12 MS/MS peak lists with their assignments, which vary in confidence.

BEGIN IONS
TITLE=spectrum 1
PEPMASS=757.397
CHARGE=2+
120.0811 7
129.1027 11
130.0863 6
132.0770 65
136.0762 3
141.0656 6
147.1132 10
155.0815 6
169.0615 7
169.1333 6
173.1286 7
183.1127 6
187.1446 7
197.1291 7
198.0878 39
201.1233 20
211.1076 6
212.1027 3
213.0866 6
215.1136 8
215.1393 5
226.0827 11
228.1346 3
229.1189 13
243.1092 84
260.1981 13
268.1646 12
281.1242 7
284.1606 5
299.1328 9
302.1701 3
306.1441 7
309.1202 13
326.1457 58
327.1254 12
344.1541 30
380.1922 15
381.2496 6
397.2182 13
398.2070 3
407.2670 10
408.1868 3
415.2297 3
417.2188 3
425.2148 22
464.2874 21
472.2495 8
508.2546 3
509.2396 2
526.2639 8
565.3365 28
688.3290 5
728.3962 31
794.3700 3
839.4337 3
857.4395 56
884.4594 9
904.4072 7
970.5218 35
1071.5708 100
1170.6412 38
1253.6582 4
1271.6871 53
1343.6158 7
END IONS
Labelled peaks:
imm(F)	120.08
y1-18	129.10
y1-17	130.09
imm(Y)	136.08
y1	147.11
int(TV-28)	173.13
int(TV-18)	183.11
int(TI-28)	187.14
int(TI-18)	197.13
int(TV)	201.12
a2	215.11
int(TI)	215.14
b2-17	226.08
b2	243.11
y2	260.20
int(TVT-18)	284.16
int(TVT)	302.17
int(TGF)	306.14
b3-18	326.15
b3-17	327.13
b3	344.15
y3	407.27
b4-18	425.21
y4	464.29
b5-18	526.26
y5	565.34
y6	728.40
y7-18	839.43
y7	857.44
y8	970.52
y9	1071.57
y10	1170.64
y11	1271.69
Proposed sequence: (+57.02)-GQTVTIEYTGFLK (prob. 60%); else something else (prob. 40%)
Observed mass: 1512.779 Da

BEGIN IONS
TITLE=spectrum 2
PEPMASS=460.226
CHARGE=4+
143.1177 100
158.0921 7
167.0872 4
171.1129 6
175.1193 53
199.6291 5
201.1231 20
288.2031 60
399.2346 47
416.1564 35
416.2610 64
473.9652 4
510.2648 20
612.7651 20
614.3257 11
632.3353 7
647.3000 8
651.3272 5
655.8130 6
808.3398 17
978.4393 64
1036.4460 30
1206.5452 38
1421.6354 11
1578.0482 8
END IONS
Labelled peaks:
a2	143.12
y1-17	158.09
b2	171.11
y1	175.12
y2	288.20
y3-17	399.23
y3	416.26
y5-18	614.33
y5	632.34
y11-17^2	647.30
y11^2	655.81
b9	978.44
b11	1206.55
y12-18	1421.64
Proposed sequence: GIDLEALLDLDSEQLR with a calcium ion in place of two protons (+37.947 Da); the site is not settled (prob. 40%); else something else (prob. 60%)
Observed mass: 1836.875 Da

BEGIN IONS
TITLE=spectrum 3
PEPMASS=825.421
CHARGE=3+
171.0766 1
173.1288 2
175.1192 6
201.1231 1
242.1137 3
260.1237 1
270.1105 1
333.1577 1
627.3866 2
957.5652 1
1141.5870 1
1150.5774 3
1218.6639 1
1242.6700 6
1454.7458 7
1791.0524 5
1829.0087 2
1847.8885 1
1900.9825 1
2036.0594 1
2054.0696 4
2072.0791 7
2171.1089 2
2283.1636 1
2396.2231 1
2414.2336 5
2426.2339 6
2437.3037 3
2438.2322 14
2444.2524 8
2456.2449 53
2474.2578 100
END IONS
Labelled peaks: nothing assigned
Proposed sequence: no confident match
Observed mass: 2473.241 Da

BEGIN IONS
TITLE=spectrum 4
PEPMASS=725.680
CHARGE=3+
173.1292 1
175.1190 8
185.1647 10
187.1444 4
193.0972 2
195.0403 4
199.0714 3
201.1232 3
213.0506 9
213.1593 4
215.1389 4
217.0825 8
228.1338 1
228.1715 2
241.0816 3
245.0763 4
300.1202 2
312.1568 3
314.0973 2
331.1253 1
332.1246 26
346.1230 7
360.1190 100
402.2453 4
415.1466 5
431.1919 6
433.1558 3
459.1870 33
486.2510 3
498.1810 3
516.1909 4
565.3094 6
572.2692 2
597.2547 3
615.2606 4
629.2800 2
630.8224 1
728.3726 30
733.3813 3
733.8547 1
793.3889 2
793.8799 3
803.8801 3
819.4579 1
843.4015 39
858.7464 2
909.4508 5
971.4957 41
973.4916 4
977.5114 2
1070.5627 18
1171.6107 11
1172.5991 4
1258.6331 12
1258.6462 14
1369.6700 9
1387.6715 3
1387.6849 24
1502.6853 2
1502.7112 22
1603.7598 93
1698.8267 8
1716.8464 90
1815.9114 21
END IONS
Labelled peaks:
int(TV-28)	173.13
y1	175.12
int(VI-28)	185.16
int(IT-28)	187.14
b2-18	195.04
int(TD-18)	199.07
int(TV)	201.12
b2	213.05
int(VI)	213.16
int(IT)	215.14
int(TD)	217.08
int(NI)	228.13
int(VK)	228.17
int(DE)	245.08
a3	332.12
int(TDE)	346.12
b3	360.12
y3	402.25
a4	431.19
int(TDES)	433.16
b4	459.19
y7^2	486.25
y4	565.31
b5	572.27
y5	728.37
y6	843.40
y7	971.50
y8	1070.56
y9	1171.61
y10	1258.65
y11-18	1369.67
y11	1387.68
y12	1502.71
y13	1603.76
y14-18	1698.83
y14	1716.85
y15	1815.91
Proposed sequence: DN(-17.03)FVITDESTVKDYYNIR (prob. 75%); else something else (prob. 25%)
Observed mass: 2174.018 Da

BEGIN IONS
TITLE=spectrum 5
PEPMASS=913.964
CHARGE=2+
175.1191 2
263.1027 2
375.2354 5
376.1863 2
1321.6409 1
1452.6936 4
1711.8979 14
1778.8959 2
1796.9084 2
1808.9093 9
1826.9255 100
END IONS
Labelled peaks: nothing assigned
Proposed sequence: no peptide assigned
Observed mass: 1825.913 Da

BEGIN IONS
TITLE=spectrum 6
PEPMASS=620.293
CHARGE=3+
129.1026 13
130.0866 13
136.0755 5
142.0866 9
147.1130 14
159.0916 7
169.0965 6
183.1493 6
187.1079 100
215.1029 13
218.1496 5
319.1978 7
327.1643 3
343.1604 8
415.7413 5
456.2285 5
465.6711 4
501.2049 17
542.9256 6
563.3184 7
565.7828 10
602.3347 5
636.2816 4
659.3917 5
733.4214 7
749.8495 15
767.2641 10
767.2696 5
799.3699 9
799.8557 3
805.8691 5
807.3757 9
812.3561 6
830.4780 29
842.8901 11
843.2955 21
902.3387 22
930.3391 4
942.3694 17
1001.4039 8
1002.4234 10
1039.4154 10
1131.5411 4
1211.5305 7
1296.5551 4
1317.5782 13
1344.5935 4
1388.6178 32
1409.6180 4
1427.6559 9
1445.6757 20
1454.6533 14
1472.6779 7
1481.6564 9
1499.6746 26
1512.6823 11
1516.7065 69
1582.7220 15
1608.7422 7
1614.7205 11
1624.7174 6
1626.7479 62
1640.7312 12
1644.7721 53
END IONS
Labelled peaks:
y1-18	129.10
y1-17	130.09
imm(Y)	136.08
y1	147.11
imm(W)	159.09
a2	187.11
b2	215.10
y2	218.15
y3	319.20
b3	343.16
y8^2	415.74
y5	563.32
y6-18	602.33
y7	733.42
y13-18^2	749.85
b6	767.27
y8	830.48
a7	902.34
b7	930.34
b11	1296.56
y12-18	1427.66
y12	1445.68
y13-17	1499.67
y13	1516.71
y14-18	1626.75
y14	1644.77
Proposed sequence: DVQAWEYVPLGPFTAK with a calcium ion in place of two protons (+37.947 Da) (unlocalised) (prob. 90%)
Observed mass: 1857.857 Da

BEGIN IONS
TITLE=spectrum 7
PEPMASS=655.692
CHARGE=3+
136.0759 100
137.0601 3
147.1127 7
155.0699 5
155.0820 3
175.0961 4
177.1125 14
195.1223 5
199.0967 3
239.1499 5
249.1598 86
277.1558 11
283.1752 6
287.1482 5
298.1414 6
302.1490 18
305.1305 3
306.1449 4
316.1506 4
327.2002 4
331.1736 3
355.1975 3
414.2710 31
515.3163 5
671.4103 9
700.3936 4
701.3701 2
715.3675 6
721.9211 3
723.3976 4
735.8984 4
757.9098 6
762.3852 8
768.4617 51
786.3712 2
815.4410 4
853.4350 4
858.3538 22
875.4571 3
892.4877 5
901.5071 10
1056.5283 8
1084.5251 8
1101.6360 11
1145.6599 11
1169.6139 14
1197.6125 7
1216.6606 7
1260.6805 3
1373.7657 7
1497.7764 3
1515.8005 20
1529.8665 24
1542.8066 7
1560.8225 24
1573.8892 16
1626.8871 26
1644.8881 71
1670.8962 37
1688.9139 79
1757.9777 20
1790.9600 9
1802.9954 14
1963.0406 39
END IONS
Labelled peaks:
imm(Y)	136.08
y1	147.11
int(PG)	155.08
a2	249.16
b2	277.16
int(IDS-18)	298.14
int(IDS)	316.15
y7-18^2	327.20
int(PGVT)	355.20
y4	414.27
y5	515.32
y7	671.41
y8	768.46
b7	858.35
y17-18^2	892.49
y17^2	901.51
a9	1056.53
b9	1084.53
a10	1169.61
b10	1197.61
y12	1260.68
y13	1373.77
y15	1573.89
y16-18	1670.90
y16	1688.91
Proposed sequence: YIDSIIDLLLPGVTPGIK with a calcium ion in place of two protons (+37.947 Da); the site is not settled (prob. 90%)
Observed mass: 1964.054 Da

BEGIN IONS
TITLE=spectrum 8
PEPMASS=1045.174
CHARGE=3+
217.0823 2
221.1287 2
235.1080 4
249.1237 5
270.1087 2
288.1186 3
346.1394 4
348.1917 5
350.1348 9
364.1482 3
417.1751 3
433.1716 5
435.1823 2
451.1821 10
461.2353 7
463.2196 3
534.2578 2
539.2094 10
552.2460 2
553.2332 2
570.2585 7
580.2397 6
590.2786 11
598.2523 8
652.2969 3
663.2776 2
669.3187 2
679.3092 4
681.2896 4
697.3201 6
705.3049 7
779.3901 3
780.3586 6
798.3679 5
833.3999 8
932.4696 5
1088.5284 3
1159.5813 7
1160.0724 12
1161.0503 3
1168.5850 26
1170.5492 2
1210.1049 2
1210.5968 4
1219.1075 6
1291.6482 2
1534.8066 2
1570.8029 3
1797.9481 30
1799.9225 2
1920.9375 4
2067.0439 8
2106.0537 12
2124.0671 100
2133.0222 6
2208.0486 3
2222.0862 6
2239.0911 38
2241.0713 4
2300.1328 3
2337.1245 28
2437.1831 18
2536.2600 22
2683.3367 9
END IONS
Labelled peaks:
int(DT)	217.08
int(TF-28)	221.13
b2	235.11
int(TF)	249.12
int(PN(+0.98)G)	270.11
int(ADT)	288.12
int(DTF-18)	346.14
int(TFV)	348.19
b3	350.13
int(DTF)	364.15
b4-18	433.17
b4	451.18
y5	461.24
int(DTFV)	463.22
int(PN(+0.98)GPGD)	539.21
a5	570.26
b5-18	580.24
y6	590.28
b5	598.25
b6-18	679.31
b6	697.32
y7	705.30
b7-18	780.36
b7	798.37
y8	833.40
y9	932.47
y23-18^2	1159.58
y23-17^2	1160.07
y23^2	1168.59
y24-18^2	1210.10
y24-17^2	1210.60
y24^2	1219.11
y15	1570.80
y17	1797.95
y20	2067.04
y21-18	2106.05
y21	2124.07
y22-17	2222.09
y22	2239.09
y24	2437.18
y25	2536.26
y26	2683.34
Proposed sequence: YADTFVTPN(+0.98)GPGDARPTAQQIVKDEGAEGK (prob. 90%)
Theoretical neutral mass: 3132.5000 Da; Observed mass: 3132.500 Da; Residues the ladder does not order: Y1-A2, P11-D13, A14-R15, P16-I21, G26-K30

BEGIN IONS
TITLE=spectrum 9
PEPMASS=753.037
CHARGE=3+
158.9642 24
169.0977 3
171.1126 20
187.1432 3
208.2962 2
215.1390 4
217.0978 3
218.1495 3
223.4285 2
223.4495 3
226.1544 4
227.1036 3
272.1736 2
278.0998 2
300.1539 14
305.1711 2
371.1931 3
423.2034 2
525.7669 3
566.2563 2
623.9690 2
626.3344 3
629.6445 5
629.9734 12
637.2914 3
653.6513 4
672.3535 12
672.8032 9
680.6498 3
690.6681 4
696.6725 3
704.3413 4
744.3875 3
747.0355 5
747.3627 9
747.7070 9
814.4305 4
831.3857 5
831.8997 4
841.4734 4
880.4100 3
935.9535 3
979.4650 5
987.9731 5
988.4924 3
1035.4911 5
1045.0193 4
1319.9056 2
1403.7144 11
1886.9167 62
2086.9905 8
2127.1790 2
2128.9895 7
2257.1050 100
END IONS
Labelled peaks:
b2	171.11
y2	218.15
b3	300.15
b4	371.19
b11^2	566.26
b13^2	637.29
y6	672.35
b14^2	672.80
parent-18^3	747.04
parent-17^3	747.36
y8	814.43
y17^2	831.39
y20^2	979.47
y21-17^2	1035.49
y19	1886.92
y21	2086.99
parent	2257.11
Proposed sequence: AVEAPKEEAAPAAAVAAPVEEAK plus a calcium ion in place of two protons (+37.947 Da), site not determined (prob. 40%); else something else (prob. 60%)
Observed mass: 2256.089 Da

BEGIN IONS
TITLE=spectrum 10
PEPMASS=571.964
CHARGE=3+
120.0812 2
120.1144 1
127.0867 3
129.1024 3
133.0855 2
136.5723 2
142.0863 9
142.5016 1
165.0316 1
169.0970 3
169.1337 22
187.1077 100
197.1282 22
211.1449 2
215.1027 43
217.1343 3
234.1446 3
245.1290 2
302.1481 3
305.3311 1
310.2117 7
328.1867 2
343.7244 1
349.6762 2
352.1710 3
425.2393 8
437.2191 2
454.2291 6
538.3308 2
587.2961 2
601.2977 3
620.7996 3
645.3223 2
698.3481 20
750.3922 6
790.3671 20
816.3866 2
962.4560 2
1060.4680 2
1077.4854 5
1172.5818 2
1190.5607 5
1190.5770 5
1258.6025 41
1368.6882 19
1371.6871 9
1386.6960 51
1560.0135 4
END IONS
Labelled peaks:
imm(F)	120.08
y1-18	129.10
int(PV-28)	169.13
a2	187.11
int(PV)	197.13
int(IP)	211.14
b2	215.10
int(PF-28)	217.13
y2	234.14
int(PF)	245.13
int(PFG)	302.15
int(VIP)	310.21
b3	328.19
y6^2	349.68
b4	425.24
y4	454.23
y5	601.30
y11^2	645.32
y6	698.35
y13^2	750.39
b7	790.37
y9-17	1060.47
y9	1077.49
y10	1190.58
y12-18	1368.69
y12	1386.70
Proposed sequence: DVIPVIDLLPFGYSK plus a calcium ion in place of two protons (+37.947 Da), site not determined (prob. 90%)
Observed mass: 1712.870 Da

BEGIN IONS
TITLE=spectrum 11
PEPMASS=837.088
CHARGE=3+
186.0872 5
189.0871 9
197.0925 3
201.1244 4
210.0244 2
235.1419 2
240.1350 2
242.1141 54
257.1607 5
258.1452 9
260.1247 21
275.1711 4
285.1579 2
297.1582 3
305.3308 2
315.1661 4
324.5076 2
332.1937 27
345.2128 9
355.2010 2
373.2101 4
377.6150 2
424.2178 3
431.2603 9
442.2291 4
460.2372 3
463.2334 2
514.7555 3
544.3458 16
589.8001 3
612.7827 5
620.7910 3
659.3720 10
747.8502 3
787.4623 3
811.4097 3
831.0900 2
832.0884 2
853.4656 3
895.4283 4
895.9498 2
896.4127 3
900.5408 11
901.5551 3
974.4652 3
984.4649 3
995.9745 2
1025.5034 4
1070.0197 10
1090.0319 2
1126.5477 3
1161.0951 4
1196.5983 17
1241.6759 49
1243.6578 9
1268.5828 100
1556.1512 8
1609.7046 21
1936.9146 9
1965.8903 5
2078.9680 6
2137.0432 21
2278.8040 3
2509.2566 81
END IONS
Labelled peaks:
int(GQ)	186.09
b2	189.09
int(IS)	201.12
b3-18	242.11
y2-18	257.16
y2-17	258.15
b3	260.12
y2	275.17
int(VGQ)	285.16
y3-17	315.17
y3	332.19
a4	345.21
b4-18	355.20
b4	373.21
y4	431.26
b5-18	442.23
b5	460.24
y5	544.35
y6	659.37
y7	787.46
parent-18^3	831.09
y16^2	895.43
y8	900.54
b18-18^2	974.47
y18^2	1025.50
y21^2	1161.10
y11	1241.68
b12	1268.58
b15	1609.70
y17	1936.91
b18	1965.89
b19	2078.97
y19	2137.04
parent	2509.26
Proposed sequence: STAISLFGQLPDPEDIKDIVGQK with a calcium ion in place of two protons (+37.947 Da) (unlocalised) (prob. 90%)
Observed mass: 2508.242 Da

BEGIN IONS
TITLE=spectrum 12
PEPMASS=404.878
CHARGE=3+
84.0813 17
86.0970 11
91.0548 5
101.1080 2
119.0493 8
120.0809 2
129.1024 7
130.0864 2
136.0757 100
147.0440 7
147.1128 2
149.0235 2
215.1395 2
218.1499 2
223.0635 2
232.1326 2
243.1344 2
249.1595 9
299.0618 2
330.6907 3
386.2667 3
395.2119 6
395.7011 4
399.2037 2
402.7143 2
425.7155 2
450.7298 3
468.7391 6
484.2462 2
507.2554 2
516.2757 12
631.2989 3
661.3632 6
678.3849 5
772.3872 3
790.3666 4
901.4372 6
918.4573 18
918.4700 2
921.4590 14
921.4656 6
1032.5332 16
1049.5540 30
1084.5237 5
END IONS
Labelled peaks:
imm(K-17)	84.08
imm(L/I)	86.10
imm(K)	101.11
y1-18	129.10
y1-17	130.09
imm(Y)	136.08
y1	147.11
int(EL-28)	215.14
y2	218.15
int(EL)	243.13
a2	249.16
parent-17^3	399.20
y8^2	468.74
y9-18^2	516.28
y8-18	918.46
y9-17	1032.53
y9	1049.55
Proposed sequence: YLEELLPVAK and a calcium ion in place of two protons (+37.947 Da), position not fixed by the fragments (prob. 35%); else something else (prob. 65%)
Observed mass: 1211.612 Da

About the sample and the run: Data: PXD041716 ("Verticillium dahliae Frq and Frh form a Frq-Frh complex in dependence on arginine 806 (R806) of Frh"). Sample: Verticillium dahliae JR2. Proteins were digested with trypsin. Source instrument: Q Exactive HF. Multiply charged fragments may be listed at their singly charged m/z, since the data were charge-deconvoluted.